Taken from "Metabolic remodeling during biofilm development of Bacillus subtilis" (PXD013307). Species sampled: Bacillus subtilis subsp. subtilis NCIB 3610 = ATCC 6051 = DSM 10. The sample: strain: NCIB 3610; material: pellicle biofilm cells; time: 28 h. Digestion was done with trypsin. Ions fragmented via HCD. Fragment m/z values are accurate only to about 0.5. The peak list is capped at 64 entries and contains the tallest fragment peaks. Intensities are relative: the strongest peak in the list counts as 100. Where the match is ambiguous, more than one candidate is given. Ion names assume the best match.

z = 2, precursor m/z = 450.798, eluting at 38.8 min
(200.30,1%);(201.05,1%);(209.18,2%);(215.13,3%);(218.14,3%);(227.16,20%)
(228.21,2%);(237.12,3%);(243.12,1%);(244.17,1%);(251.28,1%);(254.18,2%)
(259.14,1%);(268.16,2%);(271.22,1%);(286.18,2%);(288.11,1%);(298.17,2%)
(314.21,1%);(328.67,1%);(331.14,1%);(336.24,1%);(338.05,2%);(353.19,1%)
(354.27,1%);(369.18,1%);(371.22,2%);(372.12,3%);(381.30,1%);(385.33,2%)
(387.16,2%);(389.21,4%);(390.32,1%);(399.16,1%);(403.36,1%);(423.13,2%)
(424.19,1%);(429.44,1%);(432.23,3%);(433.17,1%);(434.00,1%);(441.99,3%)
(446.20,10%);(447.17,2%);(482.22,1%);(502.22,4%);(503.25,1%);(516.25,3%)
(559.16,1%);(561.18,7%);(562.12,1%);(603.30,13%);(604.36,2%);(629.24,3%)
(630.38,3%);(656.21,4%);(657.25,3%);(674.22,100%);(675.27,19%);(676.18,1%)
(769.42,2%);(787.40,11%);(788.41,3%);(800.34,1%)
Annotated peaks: 389.21 y3 +TLR, 502.22 y4 +I, 603.30 y5 +T, 674.22 y6 +A, 787.40 y7 +I, 227.16 b2 +II, 298.17 b3 +A, 372.12 y3-NH3, 390.32 y3 iso1, 503.25 y4 iso1, 604.36 y5 iso1, 675.27 y6 iso1, 788.41 y7 iso1
Candidate peptides:
* IIATITLR [near certain]
Calculated monoisotopic mass: 899.5804 Da | Matched intensity: 64% | Cleavages seen: 5 of 7 | From protein: S-(2-succino)cysteine N-acetyltransferase (scmL, P54951) | Organism: Bacillus subtilis | Precursor neutral mass: 899.581 Da | Residues the ladder does not order: T6-R8